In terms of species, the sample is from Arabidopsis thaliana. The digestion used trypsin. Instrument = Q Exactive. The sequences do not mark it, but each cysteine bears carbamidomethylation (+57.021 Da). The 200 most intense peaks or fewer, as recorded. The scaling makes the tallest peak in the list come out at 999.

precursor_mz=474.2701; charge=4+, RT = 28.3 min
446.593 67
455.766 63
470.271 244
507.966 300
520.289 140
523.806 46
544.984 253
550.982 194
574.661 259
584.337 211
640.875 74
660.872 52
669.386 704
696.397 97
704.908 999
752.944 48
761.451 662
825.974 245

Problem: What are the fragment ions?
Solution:
696.397	y5
455.766	y7^2+ +LT
520.289	y8^2+ +E
584.337	y9^2+ +K
640.875	y10^2+ +L
669.386	y11^2+ +G
446.593	y11^3+
704.908	y12^2+ +A
470.271	y12^3+
761.451	y13^2+ +L
507.966	y13^3+
825.974	y14^2+ +E
550.982	y14^3+
574.661	y15^3+ +A
660.872	y11-NH3^2+
752.944	y13-NH3^2+

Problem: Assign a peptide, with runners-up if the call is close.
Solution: ATAELAGLKELTVEHRR [99%]

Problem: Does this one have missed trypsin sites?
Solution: 2 missed: after K9 and R16.

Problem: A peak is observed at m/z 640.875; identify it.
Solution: The peak at m/z 640.875 belongs to y10^2+, i.e. the last 10 residues (LKELTVEHRR), charge 2+.

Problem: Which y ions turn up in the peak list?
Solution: y5, y7, y8, y9, y10, y11, y12, y13, y14 and y15.

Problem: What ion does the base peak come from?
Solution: m/z 704.908, ion y12^2+, the last 12 residues (AGLKELTVEHRR), charge 2+.